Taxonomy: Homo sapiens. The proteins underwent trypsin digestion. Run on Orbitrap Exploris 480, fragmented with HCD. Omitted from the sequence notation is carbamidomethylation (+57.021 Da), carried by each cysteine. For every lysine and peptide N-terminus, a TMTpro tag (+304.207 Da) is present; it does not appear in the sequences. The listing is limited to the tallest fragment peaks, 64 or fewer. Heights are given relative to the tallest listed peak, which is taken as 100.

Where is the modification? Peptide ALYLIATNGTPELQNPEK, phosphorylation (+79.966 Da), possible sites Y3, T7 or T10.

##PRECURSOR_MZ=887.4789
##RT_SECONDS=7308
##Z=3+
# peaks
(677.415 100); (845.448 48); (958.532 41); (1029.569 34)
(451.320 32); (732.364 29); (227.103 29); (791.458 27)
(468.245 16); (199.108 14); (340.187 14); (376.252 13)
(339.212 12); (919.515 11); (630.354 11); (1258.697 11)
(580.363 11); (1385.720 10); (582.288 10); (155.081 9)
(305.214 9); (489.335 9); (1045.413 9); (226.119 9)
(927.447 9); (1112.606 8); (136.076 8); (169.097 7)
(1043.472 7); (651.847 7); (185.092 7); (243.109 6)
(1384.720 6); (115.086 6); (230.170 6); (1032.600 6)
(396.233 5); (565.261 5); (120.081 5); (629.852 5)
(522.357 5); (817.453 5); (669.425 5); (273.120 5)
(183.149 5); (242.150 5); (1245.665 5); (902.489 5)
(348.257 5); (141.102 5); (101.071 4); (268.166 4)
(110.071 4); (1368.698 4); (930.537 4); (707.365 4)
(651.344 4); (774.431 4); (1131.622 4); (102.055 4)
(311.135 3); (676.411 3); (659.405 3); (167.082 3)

There is a fit between b(4) at 845.448, b(5) at 958.532 and b(6) at 1029.569 and Y3, and none between b(4) at 845.448, b(5) at 958.532 and b(6) at 1029.569 and T7. The ions b(4) at 845.448, b(5) at 958.532 and b(6) at 1029.569 fit Y3 and not T10. Answer: Y3 (ALY[Phospho]LIATNGTPELQNPEK).

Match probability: 99%
Fragment annotation:
451.320  y(1)
580.363  y(2)
677.415  y(3)
339.212  y(3) 2+
791.458  y(4)
396.233  y(4) 2+
919.515  y(5)
1032.600  y(6)
1258.697  y(8)
629.852  y(8) 2+
376.252  b(1)
489.335  b(2)
732.364  b(3)
845.448  b(4)
958.532  b(5)
1029.569  b(6)
659.405  y(3)-H2O
774.431  y(4)-NH3
902.489  y(5)-NH3
1112.606  b(7)-H2O
1384.720  b(10)-H2O
348.257  a(1)
817.453  a(4)
930.537  a(5)
199.108  TP internal
227.103  PE internal
242.150  LQ internal
243.109  QN internal
273.120  TNG internal
340.187  PEL internal
468.245  PELQ internal
582.288  PELQN internal
101.071  Q immonium
102.055  E immonium
136.076  Y immonium
305.214  tag ion
1385.720  b(10)-H2O isotope